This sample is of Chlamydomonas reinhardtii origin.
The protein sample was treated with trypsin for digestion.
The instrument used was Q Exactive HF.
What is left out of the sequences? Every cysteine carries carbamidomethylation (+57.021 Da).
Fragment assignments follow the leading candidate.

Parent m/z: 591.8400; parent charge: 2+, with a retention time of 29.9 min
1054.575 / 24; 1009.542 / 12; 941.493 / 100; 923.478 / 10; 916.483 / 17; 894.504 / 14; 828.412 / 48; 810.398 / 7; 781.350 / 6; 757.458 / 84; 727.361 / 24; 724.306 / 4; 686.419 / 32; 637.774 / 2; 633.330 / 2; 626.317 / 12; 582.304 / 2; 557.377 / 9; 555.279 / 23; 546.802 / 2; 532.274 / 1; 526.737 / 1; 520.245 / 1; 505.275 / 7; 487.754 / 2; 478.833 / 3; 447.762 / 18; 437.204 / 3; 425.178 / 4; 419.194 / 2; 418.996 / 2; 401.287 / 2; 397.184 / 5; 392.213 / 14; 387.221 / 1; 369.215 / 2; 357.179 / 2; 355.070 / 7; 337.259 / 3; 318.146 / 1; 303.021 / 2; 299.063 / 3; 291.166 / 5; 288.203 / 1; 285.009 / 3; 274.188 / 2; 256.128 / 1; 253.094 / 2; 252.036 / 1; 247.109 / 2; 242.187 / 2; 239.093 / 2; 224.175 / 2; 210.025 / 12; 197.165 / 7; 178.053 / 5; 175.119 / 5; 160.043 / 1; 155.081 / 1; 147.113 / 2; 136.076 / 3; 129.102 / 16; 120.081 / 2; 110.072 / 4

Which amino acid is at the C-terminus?
Lysine, i.e. K.

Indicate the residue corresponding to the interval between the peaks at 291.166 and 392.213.
The gap is 101.047, which matches threonine (T), residue mass 101.048.

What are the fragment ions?
147.113 (y1 +K), 291.166 (y3 +GS), 392.213 (y4 +T), 555.279 (y5 +Y), 626.317 (y6 +A), 727.361 (y7 +T), 828.412 (y8 +T), 941.493 (y9 +L), 1054.575 (y10 +I), 242.187 (b2 +KI), 129.102 (y1-H2O), 810.398 (y8-H2O), 923.478 (y9-H2O), 224.175 (b2-H2O), 337.259 (b3-H2O), 387.221 (internal LTTA), 437.204 (internal TTAY), 136.076 (immonium Y)

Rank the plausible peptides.
1. KILTTAYTGSK [0.99]

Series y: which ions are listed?
y1, y3, y4, y5, y6, y7, y8, y9 and y10.